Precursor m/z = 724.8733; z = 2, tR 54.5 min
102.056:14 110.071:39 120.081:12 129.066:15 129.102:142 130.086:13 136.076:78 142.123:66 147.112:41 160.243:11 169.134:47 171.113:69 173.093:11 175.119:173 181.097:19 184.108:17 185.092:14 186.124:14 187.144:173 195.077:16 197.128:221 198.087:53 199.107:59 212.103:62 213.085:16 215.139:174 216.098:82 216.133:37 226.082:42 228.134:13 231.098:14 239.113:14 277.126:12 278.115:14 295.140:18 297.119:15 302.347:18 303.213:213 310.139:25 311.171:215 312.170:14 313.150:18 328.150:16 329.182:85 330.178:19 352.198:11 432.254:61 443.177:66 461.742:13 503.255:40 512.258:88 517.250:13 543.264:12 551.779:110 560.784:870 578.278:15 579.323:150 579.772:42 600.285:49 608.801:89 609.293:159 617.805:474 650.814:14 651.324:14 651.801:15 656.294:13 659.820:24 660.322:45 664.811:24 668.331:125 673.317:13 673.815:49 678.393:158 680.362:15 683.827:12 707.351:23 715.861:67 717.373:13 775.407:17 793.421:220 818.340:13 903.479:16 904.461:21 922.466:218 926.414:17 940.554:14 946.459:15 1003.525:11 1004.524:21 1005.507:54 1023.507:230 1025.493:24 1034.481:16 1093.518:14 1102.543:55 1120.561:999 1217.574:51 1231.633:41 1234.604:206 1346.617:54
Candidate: LTNPTEDVFEKR [confident, 99%]
Elemental formula: C63H101N17O22; Calculated monoisotopic mass: 1447.7307 Da; Cleavages seen: 11 of 11; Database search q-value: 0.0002; Neutral mass: 1447.732 Da; Order taken from the database: none
Peak assignments: 1120.561 -> y9; 560.784 -> y9(2+); 617.805 -> y10(2+); 1023.507 -> y8; 197.128 -> b2-H2O; 793.421 -> y6; 922.466 -> y7; 311.171 -> b3-H2O; 303.213 -> y2; 1234.604 -> y10; 215.139 -> b2; 187.144 -> a2; 175.119 -> y1; 609.293 -> y10-NH3(2+); 678.393 -> y5; 579.323 -> y4; 668.331 -> y11(2+); 551.779 -> y9-H2O(2+); 608.801 -> y10-H2O(2+); 512.258 -> y8(2+); 329.182 -> b3; 216.098 -> internal TN; 171.113 -> internal PT-CO; 715.861 -> parent-H2O(2+); 443.177 -> internal PTED; 212.103 -> internal NP; 432.254 -> y3; 199.107 -> internal PT; 1102.543 -> y9-H2O; 1005.507 -> y8-H2O; 198.087 -> internal TN-H2O; 1217.574 -> y10-NH3; 503.255 -> y8-H2O(2+); 310.139 -> internal PTE-H2O; 659.820 -> y11-NH3(2+); 181.097 -> internal PT-H2O; 313.150 -> internal TNP; 295.140 -> internal TNP-H2O; 775.407 -> y6-H2O; 184.108 -> internal NP-CO; 328.150 -> internal PTE; 213.085 -> internal TE-H2O; 231.098 -> internal TE; 102.056 -> E immonium; 120.081 -> F immonium

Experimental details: Protein digestion was performed with trypsin.